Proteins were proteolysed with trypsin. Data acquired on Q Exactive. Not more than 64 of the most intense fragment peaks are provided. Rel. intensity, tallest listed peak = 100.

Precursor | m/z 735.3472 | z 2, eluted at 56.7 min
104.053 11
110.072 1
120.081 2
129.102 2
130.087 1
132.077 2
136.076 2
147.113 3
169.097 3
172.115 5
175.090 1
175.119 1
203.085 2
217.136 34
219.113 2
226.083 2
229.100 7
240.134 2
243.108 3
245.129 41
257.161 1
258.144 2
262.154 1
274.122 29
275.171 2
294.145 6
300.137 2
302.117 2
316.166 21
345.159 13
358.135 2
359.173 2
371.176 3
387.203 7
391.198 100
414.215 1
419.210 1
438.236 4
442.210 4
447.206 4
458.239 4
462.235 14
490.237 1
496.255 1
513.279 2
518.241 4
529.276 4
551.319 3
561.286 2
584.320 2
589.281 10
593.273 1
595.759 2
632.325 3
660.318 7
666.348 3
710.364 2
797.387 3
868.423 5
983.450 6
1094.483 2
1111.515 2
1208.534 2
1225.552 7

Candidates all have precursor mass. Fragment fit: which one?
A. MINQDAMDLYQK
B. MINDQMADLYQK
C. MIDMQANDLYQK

Best fit: A

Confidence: 90%
Fragment ions: M immonium = 104.053 | y1-H2O = 129.102 | y1-NH3 = 130.087 | Y immonium = 136.076 | y1 = 147.113 | a2 = 217.136 | b2 = 245.129 | y2-H2O = 257.161 | y2-NH3 = 258.144 | y2 = 275.171 | int. NQD = 358.135 | b3 = 359.173 | y3 = 438.236 | y4 = 551.319 | y5 = 666.348 | y6 = 797.387 | y7 = 868.423 | y8 = 983.450 | y9-NH3 = 1094.483 | y9 = 1111.515 | y10-NH3 = 1208.534 | y10 = 1225.552